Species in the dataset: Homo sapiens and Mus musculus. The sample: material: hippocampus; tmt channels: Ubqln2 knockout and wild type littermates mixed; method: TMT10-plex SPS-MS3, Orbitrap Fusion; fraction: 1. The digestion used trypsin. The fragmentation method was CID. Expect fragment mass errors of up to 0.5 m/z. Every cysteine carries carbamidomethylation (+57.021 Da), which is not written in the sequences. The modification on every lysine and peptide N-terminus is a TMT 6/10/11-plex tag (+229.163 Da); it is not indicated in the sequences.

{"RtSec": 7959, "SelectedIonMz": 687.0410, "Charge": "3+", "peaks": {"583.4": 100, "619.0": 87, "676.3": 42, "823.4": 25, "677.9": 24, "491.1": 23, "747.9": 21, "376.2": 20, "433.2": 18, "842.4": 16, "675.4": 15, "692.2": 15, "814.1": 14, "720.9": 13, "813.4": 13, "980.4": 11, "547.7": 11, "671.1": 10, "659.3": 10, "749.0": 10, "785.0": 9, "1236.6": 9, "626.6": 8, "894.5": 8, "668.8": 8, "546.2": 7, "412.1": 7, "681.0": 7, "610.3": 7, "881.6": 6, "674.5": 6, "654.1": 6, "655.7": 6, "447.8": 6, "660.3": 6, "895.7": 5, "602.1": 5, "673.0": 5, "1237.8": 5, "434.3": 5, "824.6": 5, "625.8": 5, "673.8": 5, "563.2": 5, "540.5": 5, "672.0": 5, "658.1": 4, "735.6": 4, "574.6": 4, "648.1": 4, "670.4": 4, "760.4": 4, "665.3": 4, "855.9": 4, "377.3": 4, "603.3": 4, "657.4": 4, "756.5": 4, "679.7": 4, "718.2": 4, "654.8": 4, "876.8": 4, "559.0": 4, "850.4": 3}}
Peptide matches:
- SFVNGFVNAAFGQDK	0.99
Modifications: only the fixed ones
Elemental formula: C89[13C]8H145N21[15N]2O26
Mass error: +3.5 ppm
Cleavages seen: 8 of 14
Identified fragments: 376.2 [y1], 377.3 [y1 M+1], 412.1 [y5^2], 491.1 [y2 or b7^2], 547.7 [b8^2], 583.4 [b9^2], 619.0 [b10^2], 659.3 [b4-H2O or y4-NH3], 676.3 [y4], 692.2 [b11^2 or y11^2], 720.9 [b12^2], 785.0 [b13^2], 823.4 [y5], 824.6 [y5 M+1], 842.4 [b14^2], 894.5 [y6], 980.4 [b7], 1236.6 [b10], 1237.8 [b10 M+1]